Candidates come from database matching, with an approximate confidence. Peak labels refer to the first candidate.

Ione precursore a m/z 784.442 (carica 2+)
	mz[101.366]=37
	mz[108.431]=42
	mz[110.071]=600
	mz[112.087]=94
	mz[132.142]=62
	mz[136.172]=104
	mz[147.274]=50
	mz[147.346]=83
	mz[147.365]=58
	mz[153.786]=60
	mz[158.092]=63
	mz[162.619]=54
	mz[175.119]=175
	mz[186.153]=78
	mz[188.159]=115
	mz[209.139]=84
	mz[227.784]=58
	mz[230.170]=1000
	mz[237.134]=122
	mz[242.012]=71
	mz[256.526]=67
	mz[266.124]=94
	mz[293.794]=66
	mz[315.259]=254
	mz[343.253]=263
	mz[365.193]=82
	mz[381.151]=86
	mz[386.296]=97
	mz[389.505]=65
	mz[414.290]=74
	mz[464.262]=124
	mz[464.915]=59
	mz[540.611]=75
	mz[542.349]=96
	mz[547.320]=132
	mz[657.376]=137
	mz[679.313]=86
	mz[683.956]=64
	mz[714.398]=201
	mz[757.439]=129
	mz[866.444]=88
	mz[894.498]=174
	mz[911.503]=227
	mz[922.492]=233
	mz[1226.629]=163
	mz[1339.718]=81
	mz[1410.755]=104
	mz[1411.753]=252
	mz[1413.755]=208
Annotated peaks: y_1+ 175.12, y_5+ 547.32, y_9+ 911.50, b_1+ 343.25, b_2+ 414.29, b_3+ 542.35, b_4+ 657.38, b_5+ 714.40, b_7+ 922.49, y_1-NH3+ 158.09, a_1+ 315.26, a_2+ 386.30, a_7+ 894.50, internal-GAH 266.12, internal-GAHV 365.19, internal-DGAH 381.15, imm. H 110.07, imm. R-NH3 112.09, intact tag 230.17
Rank 1: (tmt)-LAQDGAHVVVSSR
Match confidence: confident, 99%
Modifications: a TMT 6/10/11-plex tag on the N-terminus
Elemental formula: C64[13C]4H115N20[15N]O21
Calculated monoisotopic mass: 1566.8681 Da
Protein match: Dehydrogenase/reductase SDR family member 4 (DHRS4, Q9BTZ2)
Residues: 52-64
Species: Homo sapiens
Neutral mass: 1566.869 Da
Residues whose order the peaks leave open: A6-H7, V9-S12

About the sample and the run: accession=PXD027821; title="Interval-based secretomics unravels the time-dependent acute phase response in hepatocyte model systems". Sample from Homo sapiens. Experimental condition: material: secretome (cell culture supernatant). Proteins were cut into peptides with trypsin. Spectrometer: Q Exactive.